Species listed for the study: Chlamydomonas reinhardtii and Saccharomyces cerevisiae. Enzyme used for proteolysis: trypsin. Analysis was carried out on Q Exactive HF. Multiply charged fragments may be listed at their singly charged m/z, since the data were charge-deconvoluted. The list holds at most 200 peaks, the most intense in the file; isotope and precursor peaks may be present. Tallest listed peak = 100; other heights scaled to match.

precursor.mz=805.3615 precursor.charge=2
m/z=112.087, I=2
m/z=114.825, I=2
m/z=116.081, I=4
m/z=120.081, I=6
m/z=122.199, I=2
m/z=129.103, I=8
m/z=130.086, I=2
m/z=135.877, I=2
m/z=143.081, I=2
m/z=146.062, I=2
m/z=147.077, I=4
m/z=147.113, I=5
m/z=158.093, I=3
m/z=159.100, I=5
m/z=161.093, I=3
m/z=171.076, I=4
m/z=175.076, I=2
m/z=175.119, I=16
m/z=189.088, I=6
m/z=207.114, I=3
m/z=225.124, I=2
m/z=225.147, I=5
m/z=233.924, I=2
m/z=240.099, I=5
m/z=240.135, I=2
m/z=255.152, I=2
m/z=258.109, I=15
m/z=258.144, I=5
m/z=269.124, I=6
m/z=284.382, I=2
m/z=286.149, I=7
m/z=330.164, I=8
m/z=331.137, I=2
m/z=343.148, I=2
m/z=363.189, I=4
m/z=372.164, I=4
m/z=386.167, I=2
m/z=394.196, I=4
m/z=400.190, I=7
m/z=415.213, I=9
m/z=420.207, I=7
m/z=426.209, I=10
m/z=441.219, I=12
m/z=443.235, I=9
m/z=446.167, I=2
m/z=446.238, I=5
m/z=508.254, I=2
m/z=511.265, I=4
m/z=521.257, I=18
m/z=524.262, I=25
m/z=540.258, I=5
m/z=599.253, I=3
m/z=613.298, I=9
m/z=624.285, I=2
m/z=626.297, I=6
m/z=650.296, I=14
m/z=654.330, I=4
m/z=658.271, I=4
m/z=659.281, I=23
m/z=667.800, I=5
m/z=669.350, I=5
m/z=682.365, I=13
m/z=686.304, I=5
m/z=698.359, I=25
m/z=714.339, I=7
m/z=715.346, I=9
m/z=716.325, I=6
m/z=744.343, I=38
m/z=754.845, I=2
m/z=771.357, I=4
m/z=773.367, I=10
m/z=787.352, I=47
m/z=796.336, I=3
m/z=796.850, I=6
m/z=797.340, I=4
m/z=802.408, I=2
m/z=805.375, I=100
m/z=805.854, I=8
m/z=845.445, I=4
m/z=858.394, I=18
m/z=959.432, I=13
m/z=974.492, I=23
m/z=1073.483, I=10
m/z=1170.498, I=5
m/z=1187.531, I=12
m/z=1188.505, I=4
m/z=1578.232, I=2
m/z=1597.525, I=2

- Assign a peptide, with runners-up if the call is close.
  TSSFNNTAHETGSEK
Est. probability: 99%

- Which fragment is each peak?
  120.081: F immonium; 129.103: y1-H2O; 130.086: y1-NH3; 147.113: y1; 161.093: a2; 171.076: b2-H2O; 189.088: b2; 258.109: b3-H2O; 258.144: y2-H2O; 363.189: y3; 420.207: y4; 521.257: y5; 650.296: y6; 659.281: b13-NH3++; 667.800: y12++; 754.845: y14++; 787.352: y7; 796.336: precursor-H2O++; 796.850: precursor-NH3++; 858.394: y8; 959.432: y9; 1073.483: y10; 1170.498: y11-NH3; 1187.531: y11

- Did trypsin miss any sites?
  None.